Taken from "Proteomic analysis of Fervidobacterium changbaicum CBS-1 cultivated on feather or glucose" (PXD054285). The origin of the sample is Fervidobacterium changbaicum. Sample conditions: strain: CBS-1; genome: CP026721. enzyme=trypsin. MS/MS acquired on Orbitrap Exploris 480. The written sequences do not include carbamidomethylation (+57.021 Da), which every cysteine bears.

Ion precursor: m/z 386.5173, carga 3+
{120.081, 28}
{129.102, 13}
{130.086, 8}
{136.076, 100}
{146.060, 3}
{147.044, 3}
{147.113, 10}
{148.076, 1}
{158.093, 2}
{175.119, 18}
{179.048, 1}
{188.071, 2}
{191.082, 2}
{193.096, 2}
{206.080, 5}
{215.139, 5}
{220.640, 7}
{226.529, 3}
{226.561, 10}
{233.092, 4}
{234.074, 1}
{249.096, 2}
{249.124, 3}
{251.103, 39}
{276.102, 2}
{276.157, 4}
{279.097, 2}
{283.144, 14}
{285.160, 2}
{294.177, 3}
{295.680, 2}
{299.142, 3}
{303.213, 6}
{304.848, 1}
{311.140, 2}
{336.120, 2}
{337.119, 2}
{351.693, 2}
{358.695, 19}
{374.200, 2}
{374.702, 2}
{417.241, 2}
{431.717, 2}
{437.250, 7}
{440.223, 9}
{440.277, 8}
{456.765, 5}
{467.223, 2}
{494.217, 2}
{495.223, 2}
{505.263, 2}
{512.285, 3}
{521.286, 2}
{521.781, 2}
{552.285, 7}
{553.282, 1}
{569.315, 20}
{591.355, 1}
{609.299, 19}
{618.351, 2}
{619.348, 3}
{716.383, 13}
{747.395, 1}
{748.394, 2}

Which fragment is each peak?
mz,ion
175.119,y1+
303.213,y2+
220.640,y3++
569.315,y4+
285.160,y4++
716.383,y5+
358.695,y5++
440.223,y6++
279.097,b2+
158.093,y1-NH3+
552.285,y4-NH3+
276.157,y4-H2O++
431.717,y6-NH3++
251.103,a2+
283.144,YF-CO internal
311.140,YF internal
120.081,immonium F
136.076,immonium Y

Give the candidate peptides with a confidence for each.
DYYFEHKR, 99%

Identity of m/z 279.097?
The peak at m/z 279.097 comes from b2+, that is, the first 2 residues (DY), charge 1+.

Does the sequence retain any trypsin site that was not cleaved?
1, after K7.

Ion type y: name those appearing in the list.
y1, y2, y3, y4, y5 and y6.

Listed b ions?
b2.